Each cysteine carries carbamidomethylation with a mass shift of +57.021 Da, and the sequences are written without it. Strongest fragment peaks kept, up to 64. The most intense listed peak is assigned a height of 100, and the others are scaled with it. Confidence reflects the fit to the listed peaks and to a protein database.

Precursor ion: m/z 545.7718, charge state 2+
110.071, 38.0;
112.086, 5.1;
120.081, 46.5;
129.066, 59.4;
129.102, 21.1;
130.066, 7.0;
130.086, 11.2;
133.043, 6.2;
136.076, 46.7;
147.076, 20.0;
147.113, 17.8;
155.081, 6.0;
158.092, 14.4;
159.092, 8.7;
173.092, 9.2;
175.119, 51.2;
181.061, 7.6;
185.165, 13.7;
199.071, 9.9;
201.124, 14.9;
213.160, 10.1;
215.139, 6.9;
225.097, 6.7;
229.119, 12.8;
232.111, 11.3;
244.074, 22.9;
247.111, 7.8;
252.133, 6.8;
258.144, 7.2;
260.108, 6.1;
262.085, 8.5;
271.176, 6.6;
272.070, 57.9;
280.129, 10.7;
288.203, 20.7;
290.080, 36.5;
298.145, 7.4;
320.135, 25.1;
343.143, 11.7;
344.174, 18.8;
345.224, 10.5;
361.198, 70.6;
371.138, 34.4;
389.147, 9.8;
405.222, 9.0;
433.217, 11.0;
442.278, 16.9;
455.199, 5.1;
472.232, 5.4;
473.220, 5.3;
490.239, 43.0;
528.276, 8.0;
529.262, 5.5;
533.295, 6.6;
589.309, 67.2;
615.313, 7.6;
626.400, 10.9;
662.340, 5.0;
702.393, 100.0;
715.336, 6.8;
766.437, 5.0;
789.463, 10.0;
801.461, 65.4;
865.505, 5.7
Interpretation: ECVLVEWR (0.99)
Chemical formula: C48H75N13O14S | Matched intensity: 54% | Backbone bonds with an ion: 6 of 7 | Protein's organism: Mus musculus | Precursor neutral mass: 1089.529 Da | Residues whose order the peaks leave open: E1-C2
What each peak is:
112.086  imm(R-NH3)
133.043  imm(C(cam))
158.092  y1-NH3
159.092  imm(W)
175.119  y1
185.165  internal VL-CO
201.124  internal VE-CO
213.160  internal VL
229.119  internal VE
232.111  internal CV-CO
260.108  internal CV
262.085  a2
272.070  b2-H2O
290.080  b2
344.174  y2-NH3
361.198  y2
371.138  b3-H2O
389.147  b3
472.232  y3-H2O
490.239  y3
589.309  y4
702.393  y5
801.461  y6

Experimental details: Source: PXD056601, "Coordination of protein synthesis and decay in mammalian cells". The sample derives from Mus musculus. Proteolytic enzyme: trypsin. Acquisition details: instrument Orbitrap Exploris 480, fragmentation HCD.